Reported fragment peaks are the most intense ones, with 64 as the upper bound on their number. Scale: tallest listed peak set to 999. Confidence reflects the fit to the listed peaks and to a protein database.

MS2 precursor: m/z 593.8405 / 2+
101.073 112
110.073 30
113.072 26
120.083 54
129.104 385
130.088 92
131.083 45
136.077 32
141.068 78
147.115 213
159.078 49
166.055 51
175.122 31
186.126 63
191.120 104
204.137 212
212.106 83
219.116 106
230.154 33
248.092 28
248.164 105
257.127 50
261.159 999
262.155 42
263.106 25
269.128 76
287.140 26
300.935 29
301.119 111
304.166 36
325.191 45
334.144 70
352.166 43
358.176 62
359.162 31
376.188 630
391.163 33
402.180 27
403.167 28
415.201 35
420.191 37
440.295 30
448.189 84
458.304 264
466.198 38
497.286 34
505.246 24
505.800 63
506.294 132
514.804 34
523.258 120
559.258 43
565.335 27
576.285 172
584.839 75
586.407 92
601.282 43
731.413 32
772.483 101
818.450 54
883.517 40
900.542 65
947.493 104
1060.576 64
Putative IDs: {"GTQQWKPLTK": 0.99}
Mods: none
Theoretical neutral mass: 1185.6506 Da
Precursor error: +13.3 ppm
Share of listed intensity explained: 36%
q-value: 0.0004
Neutral mass: 1185.666 Da
Assignments: y1-H2O (129.10), y4 (458.30), y1 (147.12), y8-NH3^2 (506.29), imm Q (101.07), y2 (248.16), y6 (772.48), y1-NH3 (130.09), b2-H2O (141.07), b3-H2O (269.13), parent-H2O^2 (584.84), y7 (900.54), y8-H2O^2 (505.80), TQQ internal (358.18), b2 (159.08), a2 (131.08), b5 (601.28), y7-NH3 (883.52), b4 (415.20), y8^2 (514.80), y2-H2O (230.15), y4-H2O (440.30), y9^2 (565.34), b3 (287.14)

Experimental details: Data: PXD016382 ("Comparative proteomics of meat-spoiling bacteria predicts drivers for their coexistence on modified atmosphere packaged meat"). Experimental condition: material: bacterial cells; medium: meat simulation medium; time: exponential growth phase. The enzyme used for digestion was trypsin. The peptide ions were fragmented by HCD; the mass spectrometer was Q Exactive HF-X.